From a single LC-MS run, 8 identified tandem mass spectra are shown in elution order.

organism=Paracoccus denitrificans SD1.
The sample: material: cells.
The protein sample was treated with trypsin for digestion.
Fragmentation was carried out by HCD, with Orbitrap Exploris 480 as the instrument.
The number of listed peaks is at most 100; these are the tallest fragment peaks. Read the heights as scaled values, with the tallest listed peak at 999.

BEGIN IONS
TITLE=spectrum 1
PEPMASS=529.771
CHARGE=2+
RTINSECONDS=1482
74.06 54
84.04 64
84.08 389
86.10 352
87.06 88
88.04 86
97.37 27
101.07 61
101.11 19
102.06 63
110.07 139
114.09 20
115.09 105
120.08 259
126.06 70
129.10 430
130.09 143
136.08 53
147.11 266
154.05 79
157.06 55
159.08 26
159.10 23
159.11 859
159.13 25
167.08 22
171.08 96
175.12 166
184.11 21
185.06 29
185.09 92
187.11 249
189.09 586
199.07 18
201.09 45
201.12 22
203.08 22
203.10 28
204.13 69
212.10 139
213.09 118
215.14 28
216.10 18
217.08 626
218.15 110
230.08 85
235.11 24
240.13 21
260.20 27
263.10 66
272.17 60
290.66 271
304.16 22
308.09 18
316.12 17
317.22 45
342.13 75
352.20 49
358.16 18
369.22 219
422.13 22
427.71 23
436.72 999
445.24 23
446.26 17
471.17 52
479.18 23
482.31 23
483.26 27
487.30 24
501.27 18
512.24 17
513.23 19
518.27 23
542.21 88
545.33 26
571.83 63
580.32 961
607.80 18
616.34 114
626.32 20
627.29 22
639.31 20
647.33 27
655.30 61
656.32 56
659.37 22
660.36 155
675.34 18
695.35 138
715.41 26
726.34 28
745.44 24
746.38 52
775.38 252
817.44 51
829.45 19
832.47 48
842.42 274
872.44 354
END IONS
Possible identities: {"SVPDEEALAK": 0.99}
Molecular formula: C45H75N11O18 | Calculated monoisotopic mass: 1057.5292 Da | Bonds covered: 5 of 9 | Source protein: Vitamin B12-dependent ribonucleotide reductase (Pden_1384, A1B1U1)
Fragment ions: imm. E-H2O at 84.04 | imm. K-NH3 at 84.08 | imm. L/I at 86.10 | imm. D at 88.04 | imm. K at 101.11 | imm. E at 102.06 | y1-H2O at 129.10 | y1-NH3 at 130.09 | y1 at 147.11 | a2 at 159.11 | b2 at 187.11 | y2-NH3 at 201.12 | y2 at 218.15 | internal PDE at 342.13 | y8-H2O^2+ at 427.71 | y8^2+ at 436.72 | internal PDEE at 471.17 | internal PDEEA at 542.21 | internal PDEEAL at 655.30 | y6 at 660.36 | y7 at 775.38 | y8 at 872.44
Looks chimeric with: SEFDPNPPR (2+, m/z 529.75): y1 at 175.12 | b2 at 217.08 | y2 at 272.17 | y3 at 369.22 | b4 at 479.18 | y4 at 483.26 | y5 at 580.32 | y6 at 695.35 | y7 at 842.42

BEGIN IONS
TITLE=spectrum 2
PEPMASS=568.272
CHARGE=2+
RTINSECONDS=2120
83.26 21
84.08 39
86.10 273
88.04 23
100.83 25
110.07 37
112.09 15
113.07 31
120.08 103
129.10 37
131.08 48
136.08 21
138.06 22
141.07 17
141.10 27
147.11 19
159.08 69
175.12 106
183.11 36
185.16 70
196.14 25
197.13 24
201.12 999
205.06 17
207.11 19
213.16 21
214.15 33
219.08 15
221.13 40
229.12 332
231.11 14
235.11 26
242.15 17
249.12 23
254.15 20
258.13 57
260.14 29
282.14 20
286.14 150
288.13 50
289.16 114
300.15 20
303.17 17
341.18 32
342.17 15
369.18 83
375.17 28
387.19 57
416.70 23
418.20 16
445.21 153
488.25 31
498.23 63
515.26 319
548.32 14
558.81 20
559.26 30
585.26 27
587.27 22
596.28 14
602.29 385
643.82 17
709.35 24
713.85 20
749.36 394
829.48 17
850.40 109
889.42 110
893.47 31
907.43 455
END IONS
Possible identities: {"DLGTFSPENR": 0.99}
Molecular formula: C48H74N14O18 | Calculated monoisotopic mass: 1134.5306 Da | Bonds covered: 8 of 9 | Source protein: Transketolase (Pden_1275, A1B1I6)
Fragment ions: imm. L/I at 86.10 | a1 at 88.04 | imm. R-NH3 at 112.09 | imm. F at 120.08 | internal GT-CO at 131.08 | internal GT-H2O at 141.07 | internal GT at 159.08 | y1 at 175.12 | a2 at 201.12 | internal FS-CO at 207.11 | internal TF-CO at 221.13 | b2 at 229.12 | internal TF-H2O at 231.11 | internal FS at 235.11 | internal TF at 249.12 | b3 at 286.14 | y2 at 289.16 | b4-H2O at 369.18 | b4 at 387.19 | y7-H2O^2+ at 416.70 | y3 at 418.20 | y8-H2O^2+ at 445.21 | y4-NH3 at 498.23 | y4 at 515.26 | y5-NH3 at 585.26 | y5 at 602.29 | y6 at 749.36 | y7 at 850.40 | y8-H2O at 889.42 | y8 at 907.43

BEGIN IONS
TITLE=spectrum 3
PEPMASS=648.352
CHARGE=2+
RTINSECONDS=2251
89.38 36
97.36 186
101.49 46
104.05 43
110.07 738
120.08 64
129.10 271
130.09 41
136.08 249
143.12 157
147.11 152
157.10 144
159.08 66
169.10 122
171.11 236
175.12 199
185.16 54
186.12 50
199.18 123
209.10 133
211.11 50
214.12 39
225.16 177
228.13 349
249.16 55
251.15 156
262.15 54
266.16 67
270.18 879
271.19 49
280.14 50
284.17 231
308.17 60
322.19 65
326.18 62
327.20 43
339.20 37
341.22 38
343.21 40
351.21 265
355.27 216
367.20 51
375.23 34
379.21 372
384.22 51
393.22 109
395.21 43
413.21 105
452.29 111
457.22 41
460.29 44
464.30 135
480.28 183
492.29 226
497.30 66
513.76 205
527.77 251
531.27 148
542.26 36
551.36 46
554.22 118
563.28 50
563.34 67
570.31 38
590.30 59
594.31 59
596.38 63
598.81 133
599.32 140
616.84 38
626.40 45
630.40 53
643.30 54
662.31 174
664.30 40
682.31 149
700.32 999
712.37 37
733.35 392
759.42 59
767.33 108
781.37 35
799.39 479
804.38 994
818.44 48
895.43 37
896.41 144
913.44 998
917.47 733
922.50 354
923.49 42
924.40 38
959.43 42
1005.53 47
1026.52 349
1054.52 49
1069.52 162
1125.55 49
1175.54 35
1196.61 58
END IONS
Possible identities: {"VGLLNVGTEEHK": 0.99}
Molecular formula: C56H94N16O19 | Calculated monoisotopic mass: 1294.6881 Da | Bonds covered: 11 of 11 | Source protein: Phosphate acyltransferase (plsX, A1B363)
Fragment ions: imm. H at 110.07 | a2 at 129.10 | y1-NH3 at 130.09 | internal GL-CO at 143.12 | y1 at 147.11 | b2 at 157.10 | internal GT at 159.08 | internal GL at 171.11 | internal NV-CO at 186.12 | internal NV at 214.12 | internal LN at 228.13 | y2-H2O at 266.16 | b3 at 270.18 | y2 at 284.17 | internal LNV at 327.20 | internal LLN at 341.22 | internal LNVG at 384.22 | y3-H2O at 395.21 | y3 at 413.21 | y8^2+ at 457.22 | b5-NH3 at 480.28 | b5 at 497.30 | y9^2+ at 513.76 | y4 at 542.26 | y10^2+ at 570.31 | y11-NH3^2+ at 590.30 | b6 at 596.38 | y11^2+ at 598.81 | y11^2+ M+1 at 599.32 | y5 at 643.30 | y6-H2O at 682.31 | y6 at 700.32 | y7-H2O at 781.37 | y7 at 799.39 | y8-H2O at 895.43 | y8-NH3 at 896.41 | y8 at 913.44 | y9 at 1026.52 | y11 at 1196.61

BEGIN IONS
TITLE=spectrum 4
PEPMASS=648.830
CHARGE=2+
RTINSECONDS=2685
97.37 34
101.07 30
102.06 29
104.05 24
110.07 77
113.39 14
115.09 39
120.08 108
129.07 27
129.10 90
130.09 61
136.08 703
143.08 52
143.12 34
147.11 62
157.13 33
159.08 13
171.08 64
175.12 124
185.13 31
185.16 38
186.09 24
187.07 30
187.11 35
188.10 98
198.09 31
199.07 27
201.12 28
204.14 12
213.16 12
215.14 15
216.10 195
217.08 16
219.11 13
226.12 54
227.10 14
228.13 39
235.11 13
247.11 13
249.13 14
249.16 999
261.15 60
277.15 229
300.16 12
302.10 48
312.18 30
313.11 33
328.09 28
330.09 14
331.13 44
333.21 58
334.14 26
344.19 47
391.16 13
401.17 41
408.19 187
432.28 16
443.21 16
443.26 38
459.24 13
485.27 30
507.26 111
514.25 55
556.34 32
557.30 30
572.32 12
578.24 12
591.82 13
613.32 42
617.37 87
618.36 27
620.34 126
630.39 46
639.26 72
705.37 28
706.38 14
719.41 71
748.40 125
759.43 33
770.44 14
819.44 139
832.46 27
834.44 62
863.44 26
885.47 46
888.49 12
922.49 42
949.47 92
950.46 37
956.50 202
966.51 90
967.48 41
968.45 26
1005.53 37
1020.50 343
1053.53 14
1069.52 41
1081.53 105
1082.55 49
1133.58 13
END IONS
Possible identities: {"YIADDVLVM(+15.99)NK": 0.99}
Molecular formula: C57H93N13O19S | Calculated monoisotopic mass: 1295.6431 Da | Bonds covered: 10 of 10 | Source protein: ABC transporter related protein (Pden_1667, A1B2M0)
Fragment ions: imm. M at 104.05 | y1-H2O at 129.10 | y1-NH3 at 130.09 | imm. Y at 136.08 | y1 at 147.11 | internal IA-CO at 157.13 | internal AD-CO at 159.08 | internal IA at 185.13 | internal VL-CO at 185.16 | internal AD at 187.07 | internal VL at 213.16 | internal VM(+15.99)-CO at 219.11 | internal VM(+15.99) at 247.11 | a2 at 249.16 | y2 at 261.15 | b2 at 277.15 | internal IAD at 300.16 | internal ADD at 302.10 | y3-CH4SO at 344.19 | y3-NH3 at 391.16 | internal ADDV at 401.17 | y3 at 408.19 | y4-CH4SO at 443.26 | y4 at 507.26 | y5-CH4SO at 556.34 | b5 at 578.24 | y5 at 620.34 | y6 at 719.41 | y7-CH4SO at 770.44 | y7 at 834.44 | y8-CH4SO at 885.47 | y8 at 949.47 | y9-CH4SO at 956.50 | y9 at 1020.50 | y10 at 1133.58
Looks chimeric with: NTDFAMGQVSVK (2+, m/z 648.82): b2 at 216.10 | b3 at 331.13 | y3 at 333.21 | y4 at 432.28 | y7 at 748.40 | y8 at 819.44 | y9 at 966.51 | y10 at 1081.53

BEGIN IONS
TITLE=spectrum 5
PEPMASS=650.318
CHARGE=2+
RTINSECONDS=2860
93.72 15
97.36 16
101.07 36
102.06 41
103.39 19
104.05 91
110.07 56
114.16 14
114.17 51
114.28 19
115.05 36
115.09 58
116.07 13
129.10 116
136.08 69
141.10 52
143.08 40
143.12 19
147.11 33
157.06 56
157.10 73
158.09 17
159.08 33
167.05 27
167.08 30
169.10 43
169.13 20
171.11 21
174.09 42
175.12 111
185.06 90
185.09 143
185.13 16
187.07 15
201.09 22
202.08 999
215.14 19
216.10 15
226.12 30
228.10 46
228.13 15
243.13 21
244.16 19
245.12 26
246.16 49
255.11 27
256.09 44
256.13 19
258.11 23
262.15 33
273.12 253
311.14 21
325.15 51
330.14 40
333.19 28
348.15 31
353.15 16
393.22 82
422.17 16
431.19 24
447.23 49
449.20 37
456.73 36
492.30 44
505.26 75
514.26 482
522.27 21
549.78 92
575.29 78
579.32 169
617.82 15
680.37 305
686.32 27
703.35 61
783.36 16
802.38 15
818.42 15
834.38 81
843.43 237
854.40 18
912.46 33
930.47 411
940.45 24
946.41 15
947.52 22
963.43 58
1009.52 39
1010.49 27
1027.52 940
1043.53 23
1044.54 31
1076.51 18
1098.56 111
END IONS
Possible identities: {"SNAPSYTSVFAR": 0.99}
Molecular formula: C57H86N16O19 | Calculated monoisotopic mass: 1298.6255 Da | Bonds covered: 10 of 11 | Source protein: 1-deoxy-D-xylulose-5-phosphate synthase (dxs, A1AZ20)
Fragment ions: imm. Y at 136.08 | internal AP-CO at 141.10 | internal PS-CO at 157.10 | y1-NH3 at 158.09 | internal PS-H2O at 167.08 | internal AP at 169.10 | a2 at 174.09 | y1 at 175.12 | b2-NH3 at 185.06 | internal PS at 185.09 | b2 at 202.08 | a3 at 245.12 | y2 at 246.16 | b3-H2O at 255.11 | b3-NH3 at 256.09 | internal APS at 256.13 | b3 at 273.12 | internal PSY-H2O at 330.14 | internal PSY at 348.15 | b4-NH3 at 353.15 | y3 at 393.22 | internal PSYT at 449.20 | y8-H2O^2+ at 456.73 | y4 at 492.30 | y9-H2O^2+ at 505.26 | y9^2+ at 514.26 | y10^2+ at 549.78 | y5 at 579.32 | y6 at 680.37 | y7 at 843.43 | y8-H2O at 912.46 | y8 at 930.47 | y9-H2O at 1009.52 | y9-NH3 at 1010.49 | y9 at 1027.52 | y10 at 1098.56

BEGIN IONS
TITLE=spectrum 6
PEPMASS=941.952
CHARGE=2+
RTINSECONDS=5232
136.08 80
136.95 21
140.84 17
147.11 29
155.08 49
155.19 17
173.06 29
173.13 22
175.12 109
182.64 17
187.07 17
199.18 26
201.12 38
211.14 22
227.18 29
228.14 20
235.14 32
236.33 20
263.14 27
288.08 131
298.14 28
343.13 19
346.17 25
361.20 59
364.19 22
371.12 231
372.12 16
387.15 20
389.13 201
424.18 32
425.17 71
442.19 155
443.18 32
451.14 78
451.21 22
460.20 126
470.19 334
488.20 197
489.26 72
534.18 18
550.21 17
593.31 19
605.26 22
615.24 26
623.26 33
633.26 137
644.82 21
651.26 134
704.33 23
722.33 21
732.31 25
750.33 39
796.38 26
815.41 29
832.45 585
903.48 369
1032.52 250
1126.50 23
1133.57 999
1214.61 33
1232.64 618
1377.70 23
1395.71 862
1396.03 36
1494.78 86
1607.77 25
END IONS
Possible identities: {"DGDTVYVTEAPFVQWR": 0.99}
Molecular formula: C86H123N21O27 | Calculated monoisotopic mass: 1881.8897 Da | Bonds covered: 12 of 15 | Source protein: Polysaccharide export protein (Pden_1559, A1B2B5)
Fragment ions: imm. Y at 136.08 | b2 at 173.06 | internal TV-CO at 173.13 | y1 at 175.12 | internal TV at 201.12 | internal VQ at 228.14 | internal VY-CO at 235.14 | internal VY at 263.14 | b3 at 288.08 | internal EAP at 298.14 | internal TVY-H2O at 346.17 | y2 at 361.20 | internal TVY at 364.19 | b4-H2O at 371.12 | b4 at 389.13 | a5 at 460.20 | b5-H2O at 470.19 | b5 at 488.20 | y3 at 489.26 | a6 at 623.26 | b6-H2O at 633.26 | b6 at 651.26 | a7 at 722.33 | b7-H2O at 732.31 | b7 at 750.33 | y6 at 832.45 | y7 at 903.48 | y8 at 1032.52 | y9 at 1133.57 | y10 at 1232.64 | y11-H2O at 1377.70 | y11 at 1395.71 | y12 at 1494.78

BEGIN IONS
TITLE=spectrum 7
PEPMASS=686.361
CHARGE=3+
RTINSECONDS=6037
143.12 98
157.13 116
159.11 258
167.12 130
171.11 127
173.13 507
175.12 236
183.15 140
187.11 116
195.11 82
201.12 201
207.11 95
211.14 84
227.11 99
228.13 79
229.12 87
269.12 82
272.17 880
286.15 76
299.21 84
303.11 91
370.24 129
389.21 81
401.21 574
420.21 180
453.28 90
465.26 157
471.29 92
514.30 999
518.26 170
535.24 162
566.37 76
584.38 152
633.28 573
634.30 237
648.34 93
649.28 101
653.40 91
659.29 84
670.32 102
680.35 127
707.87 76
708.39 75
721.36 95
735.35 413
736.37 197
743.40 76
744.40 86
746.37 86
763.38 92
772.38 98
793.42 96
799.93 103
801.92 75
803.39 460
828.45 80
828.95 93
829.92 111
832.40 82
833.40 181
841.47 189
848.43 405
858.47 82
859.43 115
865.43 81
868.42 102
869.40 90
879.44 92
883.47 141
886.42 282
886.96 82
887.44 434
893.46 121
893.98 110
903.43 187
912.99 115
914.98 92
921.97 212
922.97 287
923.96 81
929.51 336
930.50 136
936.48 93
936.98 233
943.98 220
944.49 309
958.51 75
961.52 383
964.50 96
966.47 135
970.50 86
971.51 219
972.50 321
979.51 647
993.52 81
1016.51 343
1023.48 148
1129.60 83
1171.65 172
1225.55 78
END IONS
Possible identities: {"SLDDLDLNPLLITVDGSEK": 0.99}
Molecular formula: C89H149N21O34 | Calculated monoisotopic mass: 2056.0576 Da | Bonds covered: 9 of 18 | Source protein: Glutamate synthase [NADPH] large chain (Pden_0488, A1AZA6)
Fragment ions: a2 at 173.13 | b2 at 201.12 | y4 at 420.21 | y5 at 535.24 | y6 at 634.30 | b6 at 659.29 | parent-H2O^3+ at 680.35 | y7 at 735.35 | y8 at 848.43 | b8 at 886.42 | y9-NH3 at 944.49 | y9 at 961.52 | y11 at 1171.65
Looks chimeric with: RFGLDGGEALIPAMEQIIK (3+, m/z 686.71): b8 at 832.40 | b9 at 903.43 | y8 at 929.51 | b10 at 1016.51 | b11 at 1129.60

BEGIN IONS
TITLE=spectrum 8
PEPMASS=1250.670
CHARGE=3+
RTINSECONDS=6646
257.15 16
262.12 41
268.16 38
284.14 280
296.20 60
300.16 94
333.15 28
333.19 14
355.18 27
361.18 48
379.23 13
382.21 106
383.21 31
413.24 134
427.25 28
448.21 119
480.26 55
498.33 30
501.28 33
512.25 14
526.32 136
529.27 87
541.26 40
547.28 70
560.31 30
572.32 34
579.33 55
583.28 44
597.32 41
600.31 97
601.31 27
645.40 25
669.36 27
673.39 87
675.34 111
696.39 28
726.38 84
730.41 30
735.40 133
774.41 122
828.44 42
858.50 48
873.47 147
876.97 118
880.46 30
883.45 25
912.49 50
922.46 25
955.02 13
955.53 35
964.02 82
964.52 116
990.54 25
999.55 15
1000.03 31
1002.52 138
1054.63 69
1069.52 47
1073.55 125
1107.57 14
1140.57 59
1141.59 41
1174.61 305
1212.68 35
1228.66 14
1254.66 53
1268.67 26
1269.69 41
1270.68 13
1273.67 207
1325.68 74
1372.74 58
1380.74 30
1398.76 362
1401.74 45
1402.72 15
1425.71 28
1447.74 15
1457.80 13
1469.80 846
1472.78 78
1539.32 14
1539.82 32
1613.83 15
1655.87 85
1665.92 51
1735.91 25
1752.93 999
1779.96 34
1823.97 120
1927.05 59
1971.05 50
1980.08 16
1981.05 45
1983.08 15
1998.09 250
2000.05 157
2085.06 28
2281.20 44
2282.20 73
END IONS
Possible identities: {"AVELLFGKPVGTGEPGLNFAPWPVVTAEVVQVSGER": 0.99}
Molecular formula: C173H269N43O50 | Calculated monoisotopic mass: 3748.9828 Da | Bonds covered: 25 of 35 | Source protein: Protein HflK (Pden_3670, A1B893)
Fragment ions: internal NF at 262.12 | internal PGL at 268.16 | internal PW at 284.14 | internal PVV at 296.20 | b3 at 300.16 | internal NFA at 333.15 | internal FGK at 333.19 | internal APW at 355.18 | y3 at 361.18 | internal PGLN at 382.21 | internal WPV at 383.21 | b4 at 413.24 | y4 at 448.21 | internal PWPV at 480.26 | a5 at 498.33 | b5 at 526.32 | y5-H2O at 529.27 | internal PVGTGE at 541.26 | y5 at 547.28 | internal PVVTAE at 597.32 | internal PGLNFA at 600.31 | a6 at 645.40 | b6 at 673.39 | y6 at 675.34 | b7 at 730.41 | y14^2+ at 735.40 | y7 at 774.41 | y15^2+ at 828.44 | b8 at 858.50 | y8 at 873.47 | y16^2+ at 876.97 | y17^2+ at 912.49 | b19-H2O^2+ at 955.02 | b19^2+ at 964.02 | b19^2+ M+1 at 964.52 | b20-H2O^2+ at 990.54 | b20^2+ at 999.55 | y9 at 1002.52 | b10 at 1054.63 | y10 at 1073.55 | y11 at 1174.61 | y12 at 1273.67 | y13 at 1372.74 | b14-H2O at 1380.74 | b14 at 1398.76 | y14 at 1469.80 | y30^2+ at 1539.32 | y30^2+ M+1 at 1539.82 | y15 at 1655.87 | b17 at 1665.92 | y16-NH3 at 1735.91 | y16 at 1752.93 | b18 at 1779.96 | y17 at 1823.97 | y18 at 1971.05 | b20-H2O at 1980.08 | b20-NH3 at 1981.05 | b20 at 1998.09 | y19 at 2085.06 | b22 at 2281.20 | b22 M+1 at 2282.20